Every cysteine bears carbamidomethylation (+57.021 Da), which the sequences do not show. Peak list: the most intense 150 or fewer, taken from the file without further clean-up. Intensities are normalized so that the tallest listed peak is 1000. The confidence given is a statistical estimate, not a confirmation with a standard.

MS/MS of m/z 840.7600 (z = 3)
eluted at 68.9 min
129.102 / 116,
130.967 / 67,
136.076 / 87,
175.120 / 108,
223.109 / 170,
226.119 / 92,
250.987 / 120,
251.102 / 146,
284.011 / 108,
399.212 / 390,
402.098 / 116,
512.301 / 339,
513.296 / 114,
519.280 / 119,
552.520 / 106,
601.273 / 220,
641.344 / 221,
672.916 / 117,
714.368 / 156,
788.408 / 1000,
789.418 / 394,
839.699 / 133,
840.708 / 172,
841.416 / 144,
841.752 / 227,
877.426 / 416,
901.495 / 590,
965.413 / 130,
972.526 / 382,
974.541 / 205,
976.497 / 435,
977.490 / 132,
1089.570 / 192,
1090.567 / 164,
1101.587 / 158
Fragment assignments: imm Y 136.076, y1 175.120, a2 223.109, b2 251.102, y3 399.212, y4 512.301, b5 601.273, y5 641.344, b6 714.368, y6 788.408, y6 iso1 789.418, b7 877.426, y7 901.495, y8 972.526, b8 976.497, b9 1089.570, b9 iso1 1090.567, y9 1101.587
Proposed sequence: SYVNHLYVIDSQQ[+0.9840]ALFELSHR
How sure: uncertain
Alternative assignments: SYVNHLYVIDSQQALFELSHR isolated at M+1, outside chance; SYVNHLYVIDSQ[+0.9840]QALFELSHR, outside chance
From protein: Rap guanine nucleotide exchange factor 5 (RAPGEF5, Q92565)

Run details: Sampled organism(s): Homo sapiens. Peptides were produced with trypsin as the protease. Fragmentation = HCD.